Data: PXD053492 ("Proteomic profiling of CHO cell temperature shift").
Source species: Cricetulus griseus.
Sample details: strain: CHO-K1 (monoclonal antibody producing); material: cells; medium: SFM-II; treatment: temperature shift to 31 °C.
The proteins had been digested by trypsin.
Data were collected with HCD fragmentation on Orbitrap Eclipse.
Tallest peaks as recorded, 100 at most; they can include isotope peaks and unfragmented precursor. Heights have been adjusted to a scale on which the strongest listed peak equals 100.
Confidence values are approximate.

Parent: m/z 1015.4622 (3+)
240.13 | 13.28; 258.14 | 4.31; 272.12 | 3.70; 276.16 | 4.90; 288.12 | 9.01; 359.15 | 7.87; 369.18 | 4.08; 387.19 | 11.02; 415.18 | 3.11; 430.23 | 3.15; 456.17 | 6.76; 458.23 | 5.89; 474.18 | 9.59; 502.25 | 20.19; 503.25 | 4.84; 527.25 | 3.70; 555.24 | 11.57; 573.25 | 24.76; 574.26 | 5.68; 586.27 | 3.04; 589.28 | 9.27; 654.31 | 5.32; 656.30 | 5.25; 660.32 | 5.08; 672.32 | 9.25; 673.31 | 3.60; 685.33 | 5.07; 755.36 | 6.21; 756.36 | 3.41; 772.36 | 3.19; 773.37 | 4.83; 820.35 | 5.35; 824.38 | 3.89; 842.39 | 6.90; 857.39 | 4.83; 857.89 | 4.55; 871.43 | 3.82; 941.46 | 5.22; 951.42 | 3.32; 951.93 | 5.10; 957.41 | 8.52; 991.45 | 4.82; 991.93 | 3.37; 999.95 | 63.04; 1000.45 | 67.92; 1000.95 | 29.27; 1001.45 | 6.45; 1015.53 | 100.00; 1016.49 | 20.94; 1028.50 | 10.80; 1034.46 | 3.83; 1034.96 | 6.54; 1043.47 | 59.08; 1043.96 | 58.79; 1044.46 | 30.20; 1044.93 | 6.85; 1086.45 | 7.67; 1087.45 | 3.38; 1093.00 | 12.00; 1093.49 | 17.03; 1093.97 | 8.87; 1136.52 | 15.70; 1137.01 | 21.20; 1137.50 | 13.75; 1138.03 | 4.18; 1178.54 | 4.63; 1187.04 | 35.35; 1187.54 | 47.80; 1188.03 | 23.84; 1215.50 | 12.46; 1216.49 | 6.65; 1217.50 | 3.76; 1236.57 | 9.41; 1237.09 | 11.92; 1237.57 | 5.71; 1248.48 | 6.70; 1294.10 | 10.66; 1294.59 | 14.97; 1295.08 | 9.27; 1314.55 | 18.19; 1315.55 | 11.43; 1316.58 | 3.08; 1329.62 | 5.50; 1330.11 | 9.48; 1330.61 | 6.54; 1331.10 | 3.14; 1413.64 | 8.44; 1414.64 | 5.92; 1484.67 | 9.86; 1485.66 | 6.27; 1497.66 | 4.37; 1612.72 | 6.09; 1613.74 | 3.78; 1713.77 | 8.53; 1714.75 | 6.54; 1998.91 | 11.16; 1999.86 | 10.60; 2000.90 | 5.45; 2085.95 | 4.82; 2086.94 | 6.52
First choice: VSAEADVTSVSPGMTQAVVEEHC[+57.0215]ASPEEK
Probability: 99%
Could also be: none
Elemental formula: C125H202N34O50S2 | Intensity explained: 72% | Bonds covered: 23 of 28 | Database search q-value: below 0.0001 | Order not shown by the fragments: V1-A3, G13-M14, P26-E27, E28-K29
Peak labels:
240.13  b3-H2O
258.14  b3
272.12  AEA internal
276.16  y2
288.12  SAE internal
369.18  b4-H2O
387.19  b4
415.18  EADV internal
430.23  a5
456.17  HC[+57.0215]AS internal
458.23  b5
502.25  y4
503.25  y4 13C
555.24  b6-H2O
573.25  b6
574.26  b6 13C
586.27  PGMTQA internal
589.28  y5
654.31  b7-H2O
660.32  y6
672.32  b7
755.36  b8-H2O
756.36  b8-H2O 13C
773.37  b8
820.35  y7
842.39  b9-H2O
857.39  y15^2
857.89  y15^2 13C
941.46  b10-H2O
951.42  y17^2
951.93  y17^2 13C
957.41  y8
991.45  y18-NH3^2
999.95  y18^2
1000.45  y18^2 13C
1000.95  y18^2 13C2
1001.45  y18^2 13C3
1028.50  b11-H2O
1034.46  y19-H2O^2
1034.96  y19-NH3^2
1043.47  y19^2
1043.96  y19^2 13C
1044.46  y19^2 13C2
1086.45  y9
1087.45  y9 13C
1093.00  y20^2
1136.52  y21^2
1137.01  y21^2 13C
1178.54  y22-NH3^2
1187.04  y22^2
1187.54  y22^2 13C
1215.50  y10
1216.49  y10 13C
1217.50  y10 13C2
1236.57  y23^2
1294.10  y24^2
1314.55  y11
1315.55  y11 13C
1329.62  y25^2
1330.11  y25^2 13C
1330.61  y25^2 13C2
1331.10  y25^2 13C3
1413.64  y12
1414.64  y12 13C
1484.67  y13
1612.72  y14
1713.77  y15
1998.91  y18
2085.95  y19